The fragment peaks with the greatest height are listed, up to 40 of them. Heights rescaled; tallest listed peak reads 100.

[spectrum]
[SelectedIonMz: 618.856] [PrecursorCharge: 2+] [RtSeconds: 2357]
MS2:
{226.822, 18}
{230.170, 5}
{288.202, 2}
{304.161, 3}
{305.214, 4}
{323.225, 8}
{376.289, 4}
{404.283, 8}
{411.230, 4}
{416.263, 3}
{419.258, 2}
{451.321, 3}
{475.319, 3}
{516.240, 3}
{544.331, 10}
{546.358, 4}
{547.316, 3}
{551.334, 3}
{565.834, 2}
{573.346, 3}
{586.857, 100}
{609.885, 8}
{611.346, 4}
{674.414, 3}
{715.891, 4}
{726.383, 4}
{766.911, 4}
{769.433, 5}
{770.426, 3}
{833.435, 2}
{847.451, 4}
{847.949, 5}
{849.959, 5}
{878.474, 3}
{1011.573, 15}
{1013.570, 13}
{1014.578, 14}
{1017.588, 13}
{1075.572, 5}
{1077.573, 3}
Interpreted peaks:
416.263,y4
833.435,y8
404.283,b1
475.319,b2
546.358,b3
674.414,b4
878.474,b6
769.433,y8-CH4SO
376.289,a1
586.857,prec-CH4SO++
305.214,cleaved tag
Candidate peptides: {"[TMTpro]-VAAQM[Oxidation]GLAR": 0.90}
PTMs: a TMTpro tag on the N-terminus and oxidation on M5
Elemental formula: C46[13C]7H94N14[15N]2O15S
Calculated mass: 1235.6981 Da
Bonds covered: 6 of 8
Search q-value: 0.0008
Source protein: Tetratricopeptide repeat protein (Bd0831, Q6MPL8)
Neutral mass: 1235.697 Da
Order taken from the database: L7-R9

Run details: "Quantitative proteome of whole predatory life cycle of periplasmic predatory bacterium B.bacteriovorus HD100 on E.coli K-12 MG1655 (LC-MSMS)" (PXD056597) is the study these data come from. Taxonomy: Bdellovibrio bacteriovorus HD100. Conditions of this sample: strain: HD100 and K-12 MG1655; material: cell pellet; genotype: wild type; medium: Ca/HEPES buffer. Peptides were produced with trypsin as the protease. The instrument used was Orbitrap Fusion Lumos.